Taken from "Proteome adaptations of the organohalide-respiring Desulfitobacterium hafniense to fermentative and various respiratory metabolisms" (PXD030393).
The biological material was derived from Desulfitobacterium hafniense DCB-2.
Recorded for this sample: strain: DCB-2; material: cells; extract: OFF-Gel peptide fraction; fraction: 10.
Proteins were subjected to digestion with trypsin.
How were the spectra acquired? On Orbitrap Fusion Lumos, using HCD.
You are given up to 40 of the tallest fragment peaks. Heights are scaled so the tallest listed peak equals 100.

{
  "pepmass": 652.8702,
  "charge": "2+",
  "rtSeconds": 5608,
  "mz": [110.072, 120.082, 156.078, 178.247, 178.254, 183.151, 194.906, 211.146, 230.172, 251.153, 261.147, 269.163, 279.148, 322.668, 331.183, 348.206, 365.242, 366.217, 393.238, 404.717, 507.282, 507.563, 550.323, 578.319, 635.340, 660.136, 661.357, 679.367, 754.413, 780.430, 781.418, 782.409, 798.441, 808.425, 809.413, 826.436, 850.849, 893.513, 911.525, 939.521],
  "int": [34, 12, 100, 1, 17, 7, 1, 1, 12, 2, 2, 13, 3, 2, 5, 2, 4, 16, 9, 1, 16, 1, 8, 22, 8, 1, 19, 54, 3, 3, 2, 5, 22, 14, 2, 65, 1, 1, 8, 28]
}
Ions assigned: 156.078 y(1)+; 269.163 y(2)+; 366.217 y(3)+; 393.238 b(1)+; 507.282 b(2)+; 578.319 b(3)+; 679.367 b(4)+; 826.436 b(5)+; 939.521 b(6)+; 251.153 y(2)-H2O+; 348.206 y(3)-H2O+; 661.357 b(4)-H2O+; 808.425 b(5)-H2O+; 809.413 b(5)-NH3+; 365.242 a(1)+; 550.323 a(3)+; 798.441 a(5)+; 911.525 a(6)+; 183.151 internal-IP-CO; 211.146 internal-IP; 110.072 immonium H; 120.082 immonium F; 230.172 cleaved tag
What it could be: {"[TMT6plex]-YNATFIPLH": "high, 99%"}
Mods: a TMT 6/10/11-plex tag on the N-terminus | Share of listed intensity explained: 89% | Taxon: Desulfitobacterium hafniense | Measured neutral mass: 1303.726 Da | Order taken from the database: none